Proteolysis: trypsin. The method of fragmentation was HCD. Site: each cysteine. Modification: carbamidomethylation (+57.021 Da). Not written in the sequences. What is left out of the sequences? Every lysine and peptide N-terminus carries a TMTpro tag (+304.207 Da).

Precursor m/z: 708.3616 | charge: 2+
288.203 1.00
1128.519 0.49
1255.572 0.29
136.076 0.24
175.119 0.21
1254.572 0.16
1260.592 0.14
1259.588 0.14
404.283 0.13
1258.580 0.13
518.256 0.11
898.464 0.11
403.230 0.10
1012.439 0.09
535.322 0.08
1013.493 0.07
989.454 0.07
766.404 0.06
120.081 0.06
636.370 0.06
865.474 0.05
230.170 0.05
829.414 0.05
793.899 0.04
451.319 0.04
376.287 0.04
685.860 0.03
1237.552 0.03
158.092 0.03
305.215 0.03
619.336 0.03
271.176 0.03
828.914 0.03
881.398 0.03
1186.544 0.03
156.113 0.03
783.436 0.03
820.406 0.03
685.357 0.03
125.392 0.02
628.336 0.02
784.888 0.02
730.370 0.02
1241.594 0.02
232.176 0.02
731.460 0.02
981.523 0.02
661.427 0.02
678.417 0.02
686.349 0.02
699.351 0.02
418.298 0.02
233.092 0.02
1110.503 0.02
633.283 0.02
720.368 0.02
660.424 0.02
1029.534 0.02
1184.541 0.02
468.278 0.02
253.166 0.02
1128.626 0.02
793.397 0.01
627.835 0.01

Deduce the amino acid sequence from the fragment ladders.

In neutral form, the 2+ precursor at m/z 708.3616 has a mass of 1414.709 Da.

y series (read from the C-terminus; start 19.018, water plus a proton):
y1 175.119: +156.101 = R
y2 288.203: +113.084 = L/I
y3 403.230: +115.027 = D
y4 518.256: +115.026 = D
y5 633.283: +115.027 = D
y7 881.398: +248.115 = a gap, perhaps F + T
y8 1012.439: +131.041 = M
Step from the final y ion to the whole peptide (MH+): 403.28 = V with the terminal +304.21

b series, N-terminal residue first, counted from a proton (1.007):
b1 404.283: +403.276 = V with the terminal +304.21
b2 535.322: +131.039 = M
b3 636.370: +101.048 = T
b4 783.436: +147.066 = F
b5 898.464: +115.028 = D
b6 1013.493: +115.029 = D
b7 1128.519: +115.026 = D
b8 1241.594: +113.075 = L/I
MH+ - H2O - last b ion: 156.11 = R

Peptide matched to the spectrum: VMTFDDDIR, computed mass 1414.709 Da. Note that the steps do not separate L from I.

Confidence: very strong
Labelled peaks: 120.08 (imm(F)) | 158.09 (y1-NH3) | 175.12 (y1) | 271.18 (y2-NH3) | 288.20 (y2) | 305.22 (cleaved tag) | 376.29 (a1) | 403.23 (y3) | 404.28 (b1) | 518.26 (y4) | 535.32 (b2) | 633.28 (y5) | 636.37 (b3) | 699.35 (prec-H2O++) | 783.44 (b4) | 881.40 (y7) | 898.46 (b5) | 1012.44 (y8) | 1013.49 (b6) | 1110.50 (b7-H2O) | 1128.52 (b7) | 1241.59 (b8)